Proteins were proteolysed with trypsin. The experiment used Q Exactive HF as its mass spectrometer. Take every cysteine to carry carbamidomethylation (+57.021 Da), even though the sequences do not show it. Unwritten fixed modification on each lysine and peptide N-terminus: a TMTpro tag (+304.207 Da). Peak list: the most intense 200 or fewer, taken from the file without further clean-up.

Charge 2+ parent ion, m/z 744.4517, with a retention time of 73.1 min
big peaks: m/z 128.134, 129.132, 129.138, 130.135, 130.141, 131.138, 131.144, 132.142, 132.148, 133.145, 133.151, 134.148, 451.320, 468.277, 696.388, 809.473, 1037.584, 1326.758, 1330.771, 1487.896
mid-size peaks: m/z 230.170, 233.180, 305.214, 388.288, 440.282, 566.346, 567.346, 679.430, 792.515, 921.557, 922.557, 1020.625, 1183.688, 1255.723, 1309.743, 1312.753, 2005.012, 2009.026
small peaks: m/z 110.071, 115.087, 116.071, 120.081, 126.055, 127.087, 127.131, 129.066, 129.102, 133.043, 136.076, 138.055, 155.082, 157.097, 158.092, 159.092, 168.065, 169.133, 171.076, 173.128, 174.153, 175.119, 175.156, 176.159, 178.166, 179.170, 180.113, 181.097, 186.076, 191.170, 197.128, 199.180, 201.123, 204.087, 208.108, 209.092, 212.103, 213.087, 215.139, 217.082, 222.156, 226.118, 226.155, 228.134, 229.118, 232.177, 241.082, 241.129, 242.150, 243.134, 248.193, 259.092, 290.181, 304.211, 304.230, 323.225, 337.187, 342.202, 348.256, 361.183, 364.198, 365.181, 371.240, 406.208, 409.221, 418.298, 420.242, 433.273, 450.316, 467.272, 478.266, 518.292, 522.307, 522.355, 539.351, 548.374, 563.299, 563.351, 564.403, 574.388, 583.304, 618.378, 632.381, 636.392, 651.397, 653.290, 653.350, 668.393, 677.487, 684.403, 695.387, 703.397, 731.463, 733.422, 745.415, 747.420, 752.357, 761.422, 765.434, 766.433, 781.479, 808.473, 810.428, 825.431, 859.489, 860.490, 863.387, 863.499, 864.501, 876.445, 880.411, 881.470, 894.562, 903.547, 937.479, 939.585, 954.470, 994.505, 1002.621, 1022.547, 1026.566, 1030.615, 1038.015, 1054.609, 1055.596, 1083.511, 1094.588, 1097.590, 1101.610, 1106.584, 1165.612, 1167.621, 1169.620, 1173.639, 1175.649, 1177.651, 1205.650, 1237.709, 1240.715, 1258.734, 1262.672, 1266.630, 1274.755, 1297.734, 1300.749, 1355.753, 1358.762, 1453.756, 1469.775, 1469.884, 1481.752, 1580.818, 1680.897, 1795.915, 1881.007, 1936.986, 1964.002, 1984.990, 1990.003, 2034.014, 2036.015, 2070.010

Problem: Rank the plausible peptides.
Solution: YVELLDK (99%)

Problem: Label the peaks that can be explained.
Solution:
m/z 451.320: y1
m/z 566.346: y2
m/z 679.430: y3
m/z 792.515: y4
m/z 921.557: y5
m/z 1020.625: y6
m/z 468.277: b1
m/z 567.346: b2
m/z 696.388: b3
m/z 809.473: b4
m/z 922.557: b5
m/z 1037.584: b6
m/z 903.547: y5-H2O
m/z 1002.621: y6-H2O
m/z 440.282: a1
m/z 539.351: a2
m/z 668.393: a3
m/z 781.479: a4
m/z 894.562: a5
m/z 1487.896: precursor
m/z 342.202: internal VEL
m/z 136.076: immonium Y
m/z 305.214: cleaved tag
m/z 127.131: tag reporter
m/z 128.134: tag reporter
m/z 129.132: tag reporter
m/z 129.138: tag reporter
m/z 130.135: tag reporter
m/z 130.141: tag reporter
m/z 131.138: tag reporter
m/z 131.144: tag reporter
m/z 132.142: tag reporter
m/z 132.148: tag reporter
m/z 133.145: tag reporter
m/z 133.151: tag reporter
m/z 134.148: tag reporter

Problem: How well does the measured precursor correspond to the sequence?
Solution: A theoretical m/z of 744.4519 puts the error at -0.3 ppm.